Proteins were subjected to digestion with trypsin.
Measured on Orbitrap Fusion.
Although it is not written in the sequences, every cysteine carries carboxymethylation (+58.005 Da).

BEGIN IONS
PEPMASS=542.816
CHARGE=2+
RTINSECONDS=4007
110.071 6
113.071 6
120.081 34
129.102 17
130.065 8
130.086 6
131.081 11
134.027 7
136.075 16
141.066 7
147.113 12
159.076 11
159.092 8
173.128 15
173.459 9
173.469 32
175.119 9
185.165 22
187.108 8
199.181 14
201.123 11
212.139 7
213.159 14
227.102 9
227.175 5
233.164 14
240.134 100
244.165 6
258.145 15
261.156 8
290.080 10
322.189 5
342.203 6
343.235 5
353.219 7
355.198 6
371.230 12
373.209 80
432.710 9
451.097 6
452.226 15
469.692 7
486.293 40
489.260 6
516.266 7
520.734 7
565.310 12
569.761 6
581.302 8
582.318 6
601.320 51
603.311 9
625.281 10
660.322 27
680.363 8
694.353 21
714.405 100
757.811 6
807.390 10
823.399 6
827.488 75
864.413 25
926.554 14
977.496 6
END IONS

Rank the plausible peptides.
- GTVLLDLPEK [0.99]

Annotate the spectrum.
* 147.113 = y1
* 373.209 = y3
* 486.293 = y4
* 601.320 = y5
* 714.405 = y6
* 827.488 = y7
* 926.554 = y8
* 159.076 = b2
* 258.145 = b3
* 371.230 = b4
* 129.102 = y1-H2O
* 130.086 = y1-NH3
* 355.198 = y3-H2O
* 141.066 = b2-H2O
* 240.134 = b3-H2O
* 353.219 = b4-H2O
* 131.081 = a2
* 343.235 = a4
* 173.128 = internal TV-CO
* 185.165 = internal VL-CO
* 199.181 = internal LL-CO
* 201.123 = internal TV
* 213.159 = internal VL
* 227.102 = internal PE
* 227.175 = internal LL
* 342.203 = internal LLD

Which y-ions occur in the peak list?
y1, y3, y4, y5, y6, y7 and y8.

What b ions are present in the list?
b2, b3 and b4.

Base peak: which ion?
m/z 240.134 is b3-H2O: the first 3 residues (GTV), charge 1+ after loss of water.